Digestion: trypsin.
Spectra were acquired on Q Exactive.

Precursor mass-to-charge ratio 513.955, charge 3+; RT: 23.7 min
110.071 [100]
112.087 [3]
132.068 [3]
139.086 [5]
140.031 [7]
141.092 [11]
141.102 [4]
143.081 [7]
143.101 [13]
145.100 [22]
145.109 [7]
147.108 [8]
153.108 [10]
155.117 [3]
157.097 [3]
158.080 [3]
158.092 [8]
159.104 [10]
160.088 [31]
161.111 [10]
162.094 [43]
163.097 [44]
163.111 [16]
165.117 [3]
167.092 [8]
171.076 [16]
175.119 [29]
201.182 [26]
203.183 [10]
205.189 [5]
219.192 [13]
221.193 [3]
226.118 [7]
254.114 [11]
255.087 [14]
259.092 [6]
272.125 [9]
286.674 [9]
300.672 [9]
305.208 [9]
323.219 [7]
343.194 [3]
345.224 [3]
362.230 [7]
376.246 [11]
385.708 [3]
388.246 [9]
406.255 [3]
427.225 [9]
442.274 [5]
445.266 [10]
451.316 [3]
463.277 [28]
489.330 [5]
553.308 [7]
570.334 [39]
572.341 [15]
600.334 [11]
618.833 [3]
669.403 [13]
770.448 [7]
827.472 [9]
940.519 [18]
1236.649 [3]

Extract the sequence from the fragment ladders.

For precursor m/z 513.955 and charge 3+: neutral mass 1538.843 Da.

The y-ion series, read from the C-terminus, with a start of 19.018 (water plus a proton):
y1 175.119: +156.101 = R
y3 345.224: +170.105 = a mass that would fit A + V, or G + L/I
y? 570.334: +225.110 = a mass that would fit P + Q
y? 669.403: +99.069 = V
y? 770.448: +101.045 = T
y? 827.472: +57.024 = G
y? 940.519: +113.047 = P(+15.99)
From the end of the y ladder to the whole peptide (MH+): 599.33 = an unresolved gap

The b series is read from the N-terminus and starts from a proton (1.007):
b1 406.255: +405.248 = T with the terminal +304.21
b2 463.277: +57.022 = G
b3 600.334: +137.057 = H

Result: [iTRAQ8plex]-TGHP[Oxidation]GTV{225.110}{170.105}R, incomplete where a mass is shown.

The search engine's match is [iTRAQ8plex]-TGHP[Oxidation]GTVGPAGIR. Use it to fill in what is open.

225.110: GPA, 225.111 by calculation
170.105: GI, 170.106 by calculation
Calculated mass 1538.847 Da; observed 1538.843 Da.

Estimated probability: 90%
Peak identities: 110.071 is immonium H; 570.334 is y6; 175.119 is y1; 463.277 is b2; 940.519 is y10; 171.076 is int. P[Oxidation]G; 572.341 is a3; 669.403 is y7; 600.334 is b3; 254.114 is int. P[Oxidation]GT-H2O; 445.266 is b2-H2O; 827.472 is y9; 427.225 is b6-H2O++; 272.125 is int. P[Oxidation]GT; 300.672 is b3++; 158.092 is y1-NH3; 143.081 is int. P[Oxidation]G-CO; 553.308 is y6-NH3; 226.118 is int. GPA; 770.448 is y8; 157.097 is int. VG; 406.255 is b1; 112.087 is immonium R-NH3; 385.708 is b5++; 345.224 is y3